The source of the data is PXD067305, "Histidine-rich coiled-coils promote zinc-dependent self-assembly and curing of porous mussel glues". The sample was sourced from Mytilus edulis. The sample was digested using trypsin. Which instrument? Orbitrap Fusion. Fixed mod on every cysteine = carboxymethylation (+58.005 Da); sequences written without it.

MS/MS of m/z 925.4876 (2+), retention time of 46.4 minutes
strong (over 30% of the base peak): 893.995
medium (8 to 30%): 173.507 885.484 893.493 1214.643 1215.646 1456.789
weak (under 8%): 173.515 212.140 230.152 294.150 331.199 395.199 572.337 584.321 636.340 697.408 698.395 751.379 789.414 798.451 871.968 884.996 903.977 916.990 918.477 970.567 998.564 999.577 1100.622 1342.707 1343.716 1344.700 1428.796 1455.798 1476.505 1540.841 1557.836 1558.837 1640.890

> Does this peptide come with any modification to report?
Yes, the peptide is modified: oxidation on M15.

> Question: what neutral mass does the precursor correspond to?
1848.961 Da, obtained as 2 × (m/z − 1.00728).

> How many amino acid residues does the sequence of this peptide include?
Residues: 16.

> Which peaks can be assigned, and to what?
294.150  y2 +M[+15.9949]K
395.199  y3 +T
636.340  y5 +QL
751.379  y6 +D
584.321  b5
697.408  b6 +L
798.451  b7 +T
885.484  b8 +S
998.564  b9 +I
1214.643  b11 +TD
1342.707  b12 +Q
1455.798  b13 +L
230.152  y2-CH4SO
331.199  y3-CH4SO
893.493  parent-CH4SO++
916.990  parent-NH3++

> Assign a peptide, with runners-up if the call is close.
RQVAELTSITDQLTM[+15.9949]K (confidence 99%)